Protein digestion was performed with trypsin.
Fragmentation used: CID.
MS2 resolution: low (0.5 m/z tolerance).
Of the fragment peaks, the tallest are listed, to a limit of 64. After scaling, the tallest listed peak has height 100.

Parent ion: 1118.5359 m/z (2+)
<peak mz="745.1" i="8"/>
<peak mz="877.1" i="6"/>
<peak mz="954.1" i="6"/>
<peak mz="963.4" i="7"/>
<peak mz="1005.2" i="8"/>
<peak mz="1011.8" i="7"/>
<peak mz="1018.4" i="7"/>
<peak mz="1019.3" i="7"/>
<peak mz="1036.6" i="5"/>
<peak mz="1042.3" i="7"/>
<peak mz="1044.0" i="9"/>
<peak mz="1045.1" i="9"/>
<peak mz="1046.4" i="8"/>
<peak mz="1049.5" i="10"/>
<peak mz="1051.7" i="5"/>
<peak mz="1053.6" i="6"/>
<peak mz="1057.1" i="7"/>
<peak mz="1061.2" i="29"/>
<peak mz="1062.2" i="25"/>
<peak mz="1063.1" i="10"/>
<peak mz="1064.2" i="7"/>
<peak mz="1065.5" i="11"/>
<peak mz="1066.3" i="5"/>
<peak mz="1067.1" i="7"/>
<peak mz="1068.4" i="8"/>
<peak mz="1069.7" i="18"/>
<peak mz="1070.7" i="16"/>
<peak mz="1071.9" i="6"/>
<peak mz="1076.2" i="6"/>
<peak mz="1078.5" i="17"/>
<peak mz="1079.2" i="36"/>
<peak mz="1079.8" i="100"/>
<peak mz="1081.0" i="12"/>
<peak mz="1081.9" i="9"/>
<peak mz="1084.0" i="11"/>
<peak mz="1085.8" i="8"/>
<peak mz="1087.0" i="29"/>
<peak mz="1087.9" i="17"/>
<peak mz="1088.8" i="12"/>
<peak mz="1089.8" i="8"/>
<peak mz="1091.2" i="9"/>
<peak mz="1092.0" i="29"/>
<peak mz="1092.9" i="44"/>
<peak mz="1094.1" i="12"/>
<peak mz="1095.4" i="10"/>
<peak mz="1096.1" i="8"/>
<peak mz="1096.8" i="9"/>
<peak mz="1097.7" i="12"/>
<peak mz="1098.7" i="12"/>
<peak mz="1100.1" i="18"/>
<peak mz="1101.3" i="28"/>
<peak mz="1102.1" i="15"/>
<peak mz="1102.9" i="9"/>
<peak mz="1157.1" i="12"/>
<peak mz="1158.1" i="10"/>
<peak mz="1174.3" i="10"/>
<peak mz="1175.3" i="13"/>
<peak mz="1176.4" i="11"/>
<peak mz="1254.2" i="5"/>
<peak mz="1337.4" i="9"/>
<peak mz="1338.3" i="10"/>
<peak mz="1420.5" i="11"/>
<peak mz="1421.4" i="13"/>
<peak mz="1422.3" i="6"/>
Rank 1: TVEYNEYYLGQMNELLTR
Conf.: 90%
Mods: none; Theoretical neutral mass: 2235.0518 Da; Mass error: +2.4 ppm; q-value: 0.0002; Precursor neutral mass: 2235.057 Da
Matched peaks: 745.1: y6, 1061.2: y9, 1174.3: y10, 1337.4: y11, 1018.4: y16++, 1175.3: b9, 1045.1: b8-NH3, 1176.4: b9 M+1, 1338.3: y11 M+1